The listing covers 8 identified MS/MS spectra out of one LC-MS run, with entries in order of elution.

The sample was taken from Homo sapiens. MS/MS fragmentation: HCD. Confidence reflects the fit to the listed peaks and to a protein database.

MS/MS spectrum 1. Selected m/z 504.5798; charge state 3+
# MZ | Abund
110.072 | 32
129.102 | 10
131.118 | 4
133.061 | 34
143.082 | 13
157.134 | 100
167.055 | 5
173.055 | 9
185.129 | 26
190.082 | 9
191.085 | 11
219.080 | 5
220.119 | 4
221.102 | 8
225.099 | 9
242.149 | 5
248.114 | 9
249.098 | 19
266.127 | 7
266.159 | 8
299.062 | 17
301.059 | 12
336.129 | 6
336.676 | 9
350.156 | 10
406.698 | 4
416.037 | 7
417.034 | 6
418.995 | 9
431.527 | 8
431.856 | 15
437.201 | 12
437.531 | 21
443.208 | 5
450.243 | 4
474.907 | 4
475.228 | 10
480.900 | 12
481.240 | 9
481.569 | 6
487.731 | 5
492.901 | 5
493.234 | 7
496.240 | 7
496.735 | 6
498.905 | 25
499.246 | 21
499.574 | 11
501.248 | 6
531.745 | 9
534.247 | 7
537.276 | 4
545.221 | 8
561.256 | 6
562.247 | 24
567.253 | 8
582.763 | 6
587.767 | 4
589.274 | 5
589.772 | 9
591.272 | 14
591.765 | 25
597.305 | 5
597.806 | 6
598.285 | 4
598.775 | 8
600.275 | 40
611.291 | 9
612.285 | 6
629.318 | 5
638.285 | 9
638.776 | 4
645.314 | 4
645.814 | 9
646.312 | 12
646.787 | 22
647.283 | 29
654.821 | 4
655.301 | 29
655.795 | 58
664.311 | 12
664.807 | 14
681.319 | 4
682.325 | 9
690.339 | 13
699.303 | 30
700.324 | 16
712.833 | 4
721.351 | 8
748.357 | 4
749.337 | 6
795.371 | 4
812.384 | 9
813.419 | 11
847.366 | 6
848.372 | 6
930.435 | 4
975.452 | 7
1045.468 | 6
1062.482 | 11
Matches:
1. ALQHSYLHKDEGN (very strong, 99%)
Share of listed intensity explained: 55%; Backbone bonds with an ion: 11 of 12; Species: Homo sapiens
Labelled peaks: 133.06 y1 | 190.08 y2 | 562.25 y5 | 699.30 y6 | 350.16 y6 2+ | 812.38 y7 | 406.70 y7 2+ | 975.45 y8 | 1062.48 y9 | 531.75 y9 2+ | 600.28 y10 2+ | 664.31 y11 2+ | 443.21 y11 3+ | 480.90 y12 3+ | 185.13 b2 | 450.24 b4 | 537.28 b5 | 813.42 b7 | 597.31 b10 2+ | 690.34 b12 2+ | 173.06 y2-NH3 | 545.22 y5-NH3 | 795.37 y7-NH3 | 1045.47 y9-NH3 | 591.27 y10-H2O 2+ | 591.77 y10-NH3 2+ | 655.30 y11-H2O 2+ | 655.80 y11-NH3 2+ | 682.33 b6-H2O | 157.13 a2 | 498.91 parent-NH3 3+ | 225.10 int. HS | 242.15 int. LQ | 266.16 int. HK | 501.25 int. HSYL | 110.07 H immonium | 597.81 b10 2+ isotope | 664.81 y11 2+ isotope

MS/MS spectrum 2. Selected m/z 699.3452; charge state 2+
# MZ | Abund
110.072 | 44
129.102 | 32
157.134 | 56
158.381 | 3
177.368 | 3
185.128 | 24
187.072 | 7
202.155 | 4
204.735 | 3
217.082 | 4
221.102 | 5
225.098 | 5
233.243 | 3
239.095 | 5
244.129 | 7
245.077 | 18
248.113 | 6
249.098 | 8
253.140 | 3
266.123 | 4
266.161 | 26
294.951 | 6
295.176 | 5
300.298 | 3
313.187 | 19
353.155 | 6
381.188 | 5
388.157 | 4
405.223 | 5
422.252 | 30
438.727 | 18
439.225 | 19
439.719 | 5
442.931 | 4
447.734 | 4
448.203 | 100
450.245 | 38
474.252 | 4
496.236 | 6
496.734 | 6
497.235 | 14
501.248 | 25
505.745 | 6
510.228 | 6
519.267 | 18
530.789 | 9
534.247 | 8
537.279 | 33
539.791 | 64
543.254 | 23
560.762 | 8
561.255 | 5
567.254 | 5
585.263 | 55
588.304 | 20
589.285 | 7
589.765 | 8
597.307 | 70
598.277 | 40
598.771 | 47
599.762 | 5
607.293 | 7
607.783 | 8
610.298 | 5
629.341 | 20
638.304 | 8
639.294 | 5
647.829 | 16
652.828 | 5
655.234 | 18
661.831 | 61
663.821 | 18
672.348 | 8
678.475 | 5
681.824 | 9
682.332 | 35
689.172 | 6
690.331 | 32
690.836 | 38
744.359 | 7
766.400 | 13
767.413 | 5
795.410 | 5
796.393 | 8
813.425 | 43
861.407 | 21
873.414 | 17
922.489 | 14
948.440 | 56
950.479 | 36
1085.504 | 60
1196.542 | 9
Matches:
1. ALQHSYLHKDEG (very strong, 99%)
Share of listed intensity explained: 78%; Backbone bonds with an ion: 10 of 11; Species: Homo sapiens
Labelled peaks: 448.20 y4 | 585.26 y5 | 861.41 y7 | 948.44 y8 | 1085.50 y9 | 543.25 y9 2+ | 663.82 y11 2+ | 185.13 b2 | 313.19 b3 | 450.25 b4 | 537.28 b5 | 813.43 b7 | 950.48 b8 | 539.79 b9 2+ | 597.31 b10 2+ | 661.83 b11 2+ | 187.07 y2-H2O | 567.25 y5-H2O | 534.25 y9-H2O 2+ | 1196.54 y10-NH3 | 598.28 y10-H2O 2+ | 598.77 y10-NH3 2+ | 295.18 b3-H2O | 519.27 b5-H2O | 682.33 b6-H2O | 795.41 b7-H2O | 796.39 b7-NH3 | 530.79 b9-H2O 2+ | 588.30 b10-H2O 2+ | 652.83 b11-H2O 2+ | 157.13 a2 | 422.25 a4 | 922.49 a8 | 690.33 parent-H2O 2+ | 690.84 parent-NH3 2+ | 217.08 int. DE-CO | 225.10 int. HS | 244.13 int. KD | 245.08 int. DE | 266.12 int. QH | 266.16 int. HK | 353.16 int. QHS | 381.19 int. HKD | 501.25 int. HSYL | 510.23 int. HKDE | 110.07 H immonium

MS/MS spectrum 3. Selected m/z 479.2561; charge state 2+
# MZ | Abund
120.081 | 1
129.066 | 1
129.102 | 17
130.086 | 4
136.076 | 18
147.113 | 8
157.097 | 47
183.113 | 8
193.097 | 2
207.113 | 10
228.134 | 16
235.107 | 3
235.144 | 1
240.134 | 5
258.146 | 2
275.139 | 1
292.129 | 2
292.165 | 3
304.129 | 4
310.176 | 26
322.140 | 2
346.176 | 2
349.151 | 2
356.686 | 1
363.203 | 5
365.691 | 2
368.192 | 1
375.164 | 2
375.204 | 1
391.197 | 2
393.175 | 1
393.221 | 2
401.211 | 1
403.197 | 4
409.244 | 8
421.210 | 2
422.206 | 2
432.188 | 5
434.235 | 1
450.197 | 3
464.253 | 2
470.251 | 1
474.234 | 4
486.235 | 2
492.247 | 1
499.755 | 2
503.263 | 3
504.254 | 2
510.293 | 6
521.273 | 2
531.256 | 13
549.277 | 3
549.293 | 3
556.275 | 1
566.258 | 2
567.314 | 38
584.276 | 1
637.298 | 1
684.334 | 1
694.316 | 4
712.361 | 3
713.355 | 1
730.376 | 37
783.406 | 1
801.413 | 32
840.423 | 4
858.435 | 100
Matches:
1. VGAYGTVYK (very strong, 99%)
Share of listed intensity explained: 86%; Backbone bonds with an ion: 8 of 8; Species: Homo sapiens
Labelled peaks: 147.11 y1 | 310.18 y2 | 409.24 y3 | 510.29 y4 | 567.31 y5 | 730.38 y6 | 365.69 y6 2+ | 801.41 y7 | 401.21 y7 2+ | 858.44 y8 | 157.10 b2 | 228.13 b3 | 391.20 b4 | 130.09 y1-NH3 | 292.17 y2-H2O | 712.36 y6-H2O | 713.36 y6-NH3 | 356.69 y6-H2O 2+ | 783.41 y7-H2O | 840.42 y8-H2O | 421.21 y8-NH3 2+ | 531.26 b6-H2O | 129.10 a2 | 363.20 a4 | 470.25 parent-H2O 2+ | 129.07 int. GA | 207.11 int. AY-CO | 235.11 int. AY | 240.13 int. GTV-H2O | 258.15 int. GTV | 292.13 int. GAY | 304.13 int. YGT-H2O | 322.14 int. YGT | 349.15 int. GAYG | 393.18 int. AYGT | 136.08 Y immonium

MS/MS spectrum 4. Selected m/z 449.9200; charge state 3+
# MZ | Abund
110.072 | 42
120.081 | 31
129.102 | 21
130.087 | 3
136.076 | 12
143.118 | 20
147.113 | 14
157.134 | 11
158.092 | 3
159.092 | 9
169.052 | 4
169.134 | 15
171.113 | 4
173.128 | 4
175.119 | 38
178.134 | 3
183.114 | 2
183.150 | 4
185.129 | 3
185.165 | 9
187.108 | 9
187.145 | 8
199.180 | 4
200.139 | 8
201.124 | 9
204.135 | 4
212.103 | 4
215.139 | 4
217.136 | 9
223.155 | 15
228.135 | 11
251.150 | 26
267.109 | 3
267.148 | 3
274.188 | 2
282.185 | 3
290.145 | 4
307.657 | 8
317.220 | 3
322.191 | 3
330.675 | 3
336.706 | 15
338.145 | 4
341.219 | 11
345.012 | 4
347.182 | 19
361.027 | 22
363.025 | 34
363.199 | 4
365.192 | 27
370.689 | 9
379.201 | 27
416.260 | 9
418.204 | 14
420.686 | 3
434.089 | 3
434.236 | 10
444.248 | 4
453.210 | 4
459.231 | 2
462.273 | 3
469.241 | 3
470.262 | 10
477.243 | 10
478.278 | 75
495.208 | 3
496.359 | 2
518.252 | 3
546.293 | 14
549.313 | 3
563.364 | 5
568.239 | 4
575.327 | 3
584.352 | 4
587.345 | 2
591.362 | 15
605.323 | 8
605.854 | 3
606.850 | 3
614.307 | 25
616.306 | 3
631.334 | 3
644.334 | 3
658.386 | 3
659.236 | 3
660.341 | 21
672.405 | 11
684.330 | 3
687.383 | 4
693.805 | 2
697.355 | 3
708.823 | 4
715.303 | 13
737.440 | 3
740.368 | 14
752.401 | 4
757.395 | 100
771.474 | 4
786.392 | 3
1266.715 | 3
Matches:
1. HINLIPNKQDR (very strong, 99%)
Share of listed intensity explained: 49%; Backbone bonds with an ion: 9 of 10; Species: Homo sapiens
Labelled peaks: 175.12 y1 | 290.15 y2 | 418.20 y3 | 660.34 y5 | 330.68 y5 2+ | 757.40 y6 | 379.20 y6 2+ | 605.85 y10 2+ | 251.15 b2 | 365.19 b3 | 478.28 b4 | 591.36 b5 | 158.09 y1-NH3 | 740.37 y6-NH3 | 370.69 y6-NH3 2+ | 347.18 b3-H2O | 223.16 a2 | 563.36 a5 | 444.25 parent-NH3 3+ | 200.14 int. IN-CO | 212.10 int. PN | 228.14 int. IN | 341.22 int. INL | 110.07 H immonium

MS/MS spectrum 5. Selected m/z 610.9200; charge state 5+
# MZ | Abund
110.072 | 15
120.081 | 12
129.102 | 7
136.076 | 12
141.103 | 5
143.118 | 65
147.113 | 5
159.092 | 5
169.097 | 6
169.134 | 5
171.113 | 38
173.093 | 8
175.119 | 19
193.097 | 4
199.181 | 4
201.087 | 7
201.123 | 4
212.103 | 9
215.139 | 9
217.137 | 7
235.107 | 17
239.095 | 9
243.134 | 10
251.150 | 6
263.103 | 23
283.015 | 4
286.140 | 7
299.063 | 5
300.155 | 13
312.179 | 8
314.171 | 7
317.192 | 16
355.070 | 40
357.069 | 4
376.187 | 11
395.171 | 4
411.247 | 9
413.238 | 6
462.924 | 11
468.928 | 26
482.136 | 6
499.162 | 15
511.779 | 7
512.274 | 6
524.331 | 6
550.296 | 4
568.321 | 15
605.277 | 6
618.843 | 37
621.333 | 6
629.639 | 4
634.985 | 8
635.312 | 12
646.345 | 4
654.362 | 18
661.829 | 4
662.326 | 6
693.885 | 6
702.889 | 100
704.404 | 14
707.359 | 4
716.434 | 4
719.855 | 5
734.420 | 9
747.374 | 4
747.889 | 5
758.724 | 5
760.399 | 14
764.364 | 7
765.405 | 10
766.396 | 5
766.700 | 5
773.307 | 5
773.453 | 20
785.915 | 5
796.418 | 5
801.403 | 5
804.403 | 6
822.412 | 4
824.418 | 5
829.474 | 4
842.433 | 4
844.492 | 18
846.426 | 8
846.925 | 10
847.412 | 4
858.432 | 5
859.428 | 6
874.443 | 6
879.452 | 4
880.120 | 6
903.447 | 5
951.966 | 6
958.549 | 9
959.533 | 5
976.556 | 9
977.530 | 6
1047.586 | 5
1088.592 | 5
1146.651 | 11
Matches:
1. [Acetyl]-AELLLLHGAEPNC[Carbamidomethyl]ADPATLTRPVHDAAR (strong, 90%)
Share of listed intensity explained: 28%; Backbone bonds with an ion: 9 of 27
Labelled peaks: 175.12 y1 | 317.19 y3 | 765.41 y7 | 511.78 y9 2+ | 568.32 y10 2+ | 618.84 y11 2+ | 654.36 y12 2+ | 702.89 y13 2+ | 468.93 y13 3+ | 760.40 y14 2+ | 693.89 y13-H2O 2+ | 395.17 int. HGAE | 110.07 H immonium

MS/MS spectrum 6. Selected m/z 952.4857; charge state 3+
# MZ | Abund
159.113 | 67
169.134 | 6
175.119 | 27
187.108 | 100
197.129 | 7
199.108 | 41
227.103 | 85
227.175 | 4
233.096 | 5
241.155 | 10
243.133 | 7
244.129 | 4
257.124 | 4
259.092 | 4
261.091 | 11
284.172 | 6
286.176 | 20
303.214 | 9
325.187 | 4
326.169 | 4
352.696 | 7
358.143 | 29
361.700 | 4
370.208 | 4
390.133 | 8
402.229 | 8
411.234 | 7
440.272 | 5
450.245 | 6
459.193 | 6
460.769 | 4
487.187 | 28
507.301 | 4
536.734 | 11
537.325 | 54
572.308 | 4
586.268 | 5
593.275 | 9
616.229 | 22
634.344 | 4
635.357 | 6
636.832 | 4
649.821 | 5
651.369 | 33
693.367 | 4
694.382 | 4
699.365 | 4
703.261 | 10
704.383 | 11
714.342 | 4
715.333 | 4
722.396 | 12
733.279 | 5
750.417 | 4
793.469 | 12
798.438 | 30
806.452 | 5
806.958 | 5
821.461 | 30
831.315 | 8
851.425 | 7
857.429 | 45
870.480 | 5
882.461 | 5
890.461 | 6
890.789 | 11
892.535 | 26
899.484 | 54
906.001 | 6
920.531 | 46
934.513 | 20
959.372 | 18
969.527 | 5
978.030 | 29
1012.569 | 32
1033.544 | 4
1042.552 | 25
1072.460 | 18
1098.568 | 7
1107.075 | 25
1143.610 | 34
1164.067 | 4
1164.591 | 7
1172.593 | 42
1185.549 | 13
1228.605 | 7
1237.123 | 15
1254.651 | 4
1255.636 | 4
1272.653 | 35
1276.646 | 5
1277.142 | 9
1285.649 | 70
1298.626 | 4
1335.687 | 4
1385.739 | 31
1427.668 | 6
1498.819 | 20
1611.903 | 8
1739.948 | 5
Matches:
1. SVVPEMEESGAQLLLEMLTFNPHKR (very strong, 99%)
Share of listed intensity explained: 76%; Backbone bonds with an ion: 23 of 24; Species: Homo sapiens
Labelled peaks: 175.12 y1 | 303.21 y2 | 440.27 y3 | 537.33 y4 | 651.37 y5 | 798.44 y6 | 899.48 y7 | 450.25 y7 2+ | 1012.57 y8 | 1143.61 y9 | 572.31 y9 2+ | 1272.65 y10 | 636.83 y10 2+ | 1385.74 y11 | 693.37 y11 2+ | 1498.82 y12 | 1611.90 y13 | 806.45 y13 2+ | 1739.95 y14 | 870.48 y14 2+ | 906.00 y15 2+ | 934.51 y16 2+ | 978.03 y17 2+ | 1042.55 y18 2+ | 1107.08 y19 2+ | 1172.59 y20 2+ | 1237.12 y21 2+ | 1285.65 y22 2+ | 857.43 y22 3+ | 187.11 b2 | 286.18 b3 | 634.34 y5-NH3 | 882.46 y7-NH3 | 1254.65 y10-H2O | 1255.64 y10-NH3 | 1033.54 y18-H2O 2+ | 1098.57 y19-NH3 2+ | 1228.61 y21-NH3 2+ | 1276.65 y22-H2O 2+ | 159.11 a2 | 169.13 int. VP-CO | 197.13 int. VP | 199.11 int. PE-CO | 227.10 int. PE | 227.18 int. LL | 233.10 int. EM-CO | 243.13 int. LE | 257.12 int. GAQ | 259.09 int. EE | 261.09 int. EM | 326.17 int. VPE | 358.14 int. PEM | 370.21 int. GAQL | 390.13 int. EME | 487.19 int. PEME | 616.23 int. PEMEE | 703.26 int. PEMEES | 806.96 y13 2+ isotope | 1277.14 y22-H2O 2+ isotope

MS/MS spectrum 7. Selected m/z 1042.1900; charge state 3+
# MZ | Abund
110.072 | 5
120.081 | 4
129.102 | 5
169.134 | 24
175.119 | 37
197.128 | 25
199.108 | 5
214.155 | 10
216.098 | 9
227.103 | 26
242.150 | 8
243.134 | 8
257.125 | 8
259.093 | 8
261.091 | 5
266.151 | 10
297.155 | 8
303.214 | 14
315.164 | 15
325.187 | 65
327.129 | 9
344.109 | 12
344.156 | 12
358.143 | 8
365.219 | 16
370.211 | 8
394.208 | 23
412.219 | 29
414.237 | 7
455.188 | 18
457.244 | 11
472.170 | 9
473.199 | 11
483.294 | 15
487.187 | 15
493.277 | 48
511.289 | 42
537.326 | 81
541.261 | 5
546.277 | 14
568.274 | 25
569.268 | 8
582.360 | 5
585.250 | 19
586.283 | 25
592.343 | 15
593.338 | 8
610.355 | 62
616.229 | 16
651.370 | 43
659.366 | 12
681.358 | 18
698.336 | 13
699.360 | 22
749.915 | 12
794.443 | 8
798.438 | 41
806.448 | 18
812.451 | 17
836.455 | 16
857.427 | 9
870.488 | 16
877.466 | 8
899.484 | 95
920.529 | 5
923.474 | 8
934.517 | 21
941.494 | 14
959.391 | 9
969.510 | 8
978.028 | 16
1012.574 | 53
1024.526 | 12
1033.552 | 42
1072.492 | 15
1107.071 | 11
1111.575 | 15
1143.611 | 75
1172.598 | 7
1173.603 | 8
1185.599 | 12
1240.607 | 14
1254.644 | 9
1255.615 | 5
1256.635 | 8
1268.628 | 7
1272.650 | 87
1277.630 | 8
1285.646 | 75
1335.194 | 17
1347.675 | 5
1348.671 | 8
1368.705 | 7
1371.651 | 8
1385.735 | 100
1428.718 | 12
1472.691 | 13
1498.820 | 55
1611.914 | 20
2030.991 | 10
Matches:
1. [Acetyl]-VQSVVPEMEESGAQLLLEMLTFNPHKR (strong, 90%)
Share of listed intensity explained: 59%; Backbone bonds with an ion: 20 of 26; Species: Homo sapiens
Labelled peaks: 175.12 y1 | 303.21 y2 | 537.33 y4 | 651.37 y5 | 798.44 y6 | 899.48 y7 | 1012.57 y8 | 1143.61 y9 | 1272.65 y10 | 1385.74 y11 | 1498.82 y12 | 749.92 y12 2+ | 1611.91 y13 | 806.45 y13 2+ | 870.49 y14 2+ | 934.52 y16 2+ | 978.03 y17 2+ | 1107.07 y19 2+ | 1172.60 y20 2+ | 1285.65 y22 2+ | 1335.19 y23 2+ | 923.47 y24 3+ | 1254.64 y10-H2O | 1255.62 y10-NH3 | 1368.71 y11-NH3 | 969.51 y17-NH3 2+ | 1033.55 y18-H2O 2+ | 242.15 a2 | 169.13 int. VP-CO | 197.13 int. VP | 199.11 int. PE-CO | 216.10 int. QS | 227.10 int. PE | 243.13 int. LE | 257.13 int. GAQ | 259.09 int. EE | 261.09 int. EM | 297.16 int. QSV-H2O | 315.16 int. QSV | 344.16 int. SGAQ | 358.14 int. PEM | 370.21 int. GAQL | 414.24 int. QSVV | 487.19 int. PEME | 616.23 int. PEMEE | 110.07 H immonium | 120.08 F immonium

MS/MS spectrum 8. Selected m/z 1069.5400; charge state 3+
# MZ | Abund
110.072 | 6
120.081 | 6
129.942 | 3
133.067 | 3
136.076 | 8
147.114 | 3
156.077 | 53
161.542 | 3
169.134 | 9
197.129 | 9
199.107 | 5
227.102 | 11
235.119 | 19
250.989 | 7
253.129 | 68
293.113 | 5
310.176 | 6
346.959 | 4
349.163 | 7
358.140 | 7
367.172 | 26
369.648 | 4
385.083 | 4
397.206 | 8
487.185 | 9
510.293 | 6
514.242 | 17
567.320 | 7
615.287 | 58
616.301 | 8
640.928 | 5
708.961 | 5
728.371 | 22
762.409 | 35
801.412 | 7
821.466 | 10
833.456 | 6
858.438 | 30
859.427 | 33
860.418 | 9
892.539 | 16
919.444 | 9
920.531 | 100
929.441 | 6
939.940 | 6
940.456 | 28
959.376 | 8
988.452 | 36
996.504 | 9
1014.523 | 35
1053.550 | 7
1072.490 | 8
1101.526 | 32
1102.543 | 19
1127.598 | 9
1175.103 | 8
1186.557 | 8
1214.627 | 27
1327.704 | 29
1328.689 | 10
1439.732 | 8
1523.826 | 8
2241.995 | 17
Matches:
1. GPRPVQSVVPEMEESGAQLLLEMLTFNPH isolated at M+1 (strong, 90%)
Share of listed intensity explained: 63%; Backbone bonds with an ion: 13 of 28; Species: Homo sapiens
Labelled peaks: 156.08 y1 | 253.13 y2 | 367.17 y3 | 514.24 y4 | 615.29 y5 | 728.37 y6 | 859.43 y7 | 988.45 y8 | 1101.53 y9 | 1214.63 y10 | 1327.70 y11 | 821.47 b8 | 920.53 b9 | 939.94 b18 2+ | 996.50 b19 2+ | 235.12 y2-H2O | 349.16 y3-H2O | 892.54 a9 | 169.13 int. PV-CO | 197.13 int. PV | 199.11 int. PE-CO | 227.10 int. PE | 358.14 int. PEM | 487.19 int. PEME | 110.07 H immonium | 120.08 F immonium